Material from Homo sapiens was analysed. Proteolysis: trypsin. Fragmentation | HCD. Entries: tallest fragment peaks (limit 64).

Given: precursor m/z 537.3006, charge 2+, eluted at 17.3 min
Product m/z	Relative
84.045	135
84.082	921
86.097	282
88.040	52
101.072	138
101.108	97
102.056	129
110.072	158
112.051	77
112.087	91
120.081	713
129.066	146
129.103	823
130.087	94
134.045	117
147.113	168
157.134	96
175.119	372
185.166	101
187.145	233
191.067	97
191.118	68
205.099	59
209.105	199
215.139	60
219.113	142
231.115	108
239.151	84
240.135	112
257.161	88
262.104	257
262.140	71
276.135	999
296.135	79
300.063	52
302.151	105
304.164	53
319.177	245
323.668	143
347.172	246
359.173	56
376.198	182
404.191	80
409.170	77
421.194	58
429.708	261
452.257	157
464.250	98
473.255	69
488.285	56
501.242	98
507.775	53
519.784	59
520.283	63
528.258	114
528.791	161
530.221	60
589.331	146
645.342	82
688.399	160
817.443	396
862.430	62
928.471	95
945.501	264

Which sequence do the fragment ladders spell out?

Precursor neutral mass is 1072.587 Da (m/z 537.3006, charge state 2+).

y series | from C-terminus | start H2O + H+ (19.018):
y1 175.119: +156.101 = R
y2 304.164: +129.045 = E
y4 488.285: +184.121 = a gap that may be A + L/I (this step gives no order)
y5 589.331: +101.046 = T
y6 688.399: +99.068 = V
y7 817.443: +129.044 = E
y8 945.501: +128.058 = Q
The last y ion falls 128.09 short of MH+, which corresponds to K

Together the steps give KQEVT[gap 184.121]ER, with each open stretch written as its mass.

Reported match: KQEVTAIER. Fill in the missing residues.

The gap of 184.121 is AI, calculated 184.121.
Calculated mass 1072.588 Da; observed 1072.587 Da.

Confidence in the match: very strong
Annotated peaks: {"84.082": "immonium K-NH3", "817.443": "y7", "175.119": "y1", "86.097": "immonium L/I", "945.501": "y8", "528.791": "p-NH3^2+", "688.399": "y6", "589.331": "y5", "101.072": "immonium Q", "84.045": "immonium E-H2O", "102.056": "immonium E", "240.135": "b2-NH3", "464.250": "y8-H2O^2+", "101.108": "a1", "928.471": "y8-NH3", "112.087": "immonium R-NH3", "257.161": "b2", "239.151": "b2-H2O", "473.255": "y8^2+", "488.285": "y4", "304.164": "y2"}